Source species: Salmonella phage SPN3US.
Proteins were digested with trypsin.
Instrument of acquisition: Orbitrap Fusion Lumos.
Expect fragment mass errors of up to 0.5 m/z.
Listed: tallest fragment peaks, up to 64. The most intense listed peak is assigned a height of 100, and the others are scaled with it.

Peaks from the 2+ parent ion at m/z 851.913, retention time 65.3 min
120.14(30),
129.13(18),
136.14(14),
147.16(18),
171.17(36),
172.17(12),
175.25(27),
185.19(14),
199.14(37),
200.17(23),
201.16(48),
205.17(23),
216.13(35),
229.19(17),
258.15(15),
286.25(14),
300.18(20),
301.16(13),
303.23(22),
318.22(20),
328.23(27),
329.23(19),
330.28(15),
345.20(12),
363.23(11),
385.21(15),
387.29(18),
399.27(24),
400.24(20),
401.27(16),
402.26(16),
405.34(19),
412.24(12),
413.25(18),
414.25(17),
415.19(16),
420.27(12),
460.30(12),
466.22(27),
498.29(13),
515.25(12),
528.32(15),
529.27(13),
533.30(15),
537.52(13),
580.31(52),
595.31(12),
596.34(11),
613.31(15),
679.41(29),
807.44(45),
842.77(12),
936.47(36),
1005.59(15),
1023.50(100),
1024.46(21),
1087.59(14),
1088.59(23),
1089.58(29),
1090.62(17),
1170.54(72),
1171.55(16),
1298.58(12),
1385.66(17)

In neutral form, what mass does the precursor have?
Neutral mass = 2 × (m/z − 1.00728) = 1701.811 Da.

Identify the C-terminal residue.
The residue is arginine (R).

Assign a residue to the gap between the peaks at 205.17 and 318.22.
The residue mass of leucine or isoleucine (L/I) is 113.08, which matches the gap of 113.05.

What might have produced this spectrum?
- FGISQFSEQVNYQR (99%)

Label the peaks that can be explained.
  136.14 immonium Y
  175.25 y1
  205.17 b2
  286.25 y2-NH3
  300.18 b3-H2O
  303.23 y2
  318.22 b3
  387.29 b4-H2O
  405.34 b4
  466.22 y3
  515.25 b5-H2O
  533.30 b5
  580.31 y4
  679.41 y5
  807.44 y6
  936.47 y7
  1023.50 y8
  1170.54 y9
  1171.55 y9 iso1
  1298.58 y10
  1385.66 y11

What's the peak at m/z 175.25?
At m/z 175.25 the ion is y1, which denotes the last residue (R), charge 1+.

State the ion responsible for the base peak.
The signal at m/z 1023.50 corresponds to y8, namely the last 8 residues (SEQVNYQR), charge 1+.